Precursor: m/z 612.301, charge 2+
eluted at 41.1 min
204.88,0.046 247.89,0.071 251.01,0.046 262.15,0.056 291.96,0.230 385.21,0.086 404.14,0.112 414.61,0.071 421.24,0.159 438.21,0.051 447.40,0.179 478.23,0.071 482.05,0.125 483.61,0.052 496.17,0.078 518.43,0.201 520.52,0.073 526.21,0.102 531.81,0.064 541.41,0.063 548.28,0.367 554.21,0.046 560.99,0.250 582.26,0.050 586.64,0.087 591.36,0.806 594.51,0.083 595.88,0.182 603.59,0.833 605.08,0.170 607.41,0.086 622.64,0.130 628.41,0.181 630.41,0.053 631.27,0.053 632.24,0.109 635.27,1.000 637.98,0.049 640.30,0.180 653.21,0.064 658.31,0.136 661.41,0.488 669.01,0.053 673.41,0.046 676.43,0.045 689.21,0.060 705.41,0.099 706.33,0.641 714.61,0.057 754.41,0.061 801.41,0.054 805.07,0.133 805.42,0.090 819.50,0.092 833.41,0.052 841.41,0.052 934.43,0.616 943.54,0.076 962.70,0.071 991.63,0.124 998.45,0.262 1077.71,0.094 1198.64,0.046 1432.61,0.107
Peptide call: TMATLSATGQDK
Confidence: very strong
Formula: C49H86N14O20S
Bond coverage: 7 of 11
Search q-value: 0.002
Protein: Acetylornithine aminotransferase (argD, A0A975BTN6)
Residues: 141-152
Order taken from the database: T1-M2, A3-T4, S6-A7, G9-Q10
Peak identities:
y2	262.15
y4	447.40
b5	518.43
y5	548.28
parent-H2O++	603.59
b7-H2O	658.31
b7	676.43
y7	706.33
y8-H2O	801.41
y8	819.50
b10	962.70
y10	991.63
b11	1077.71

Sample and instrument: Source organism: Desulfonema magnum str. Montpellier. The sample: material: cells; medium: 4-hydroxybenzoate; extract: whole-cell lysate, in-solution tryptic digest (shotgun). The peptides result from digestion with trypsin. Instrument of acquisition: Bruker Daltonics amaZon series. Fragment masses are of low resolution, good to about 0.5 m/z.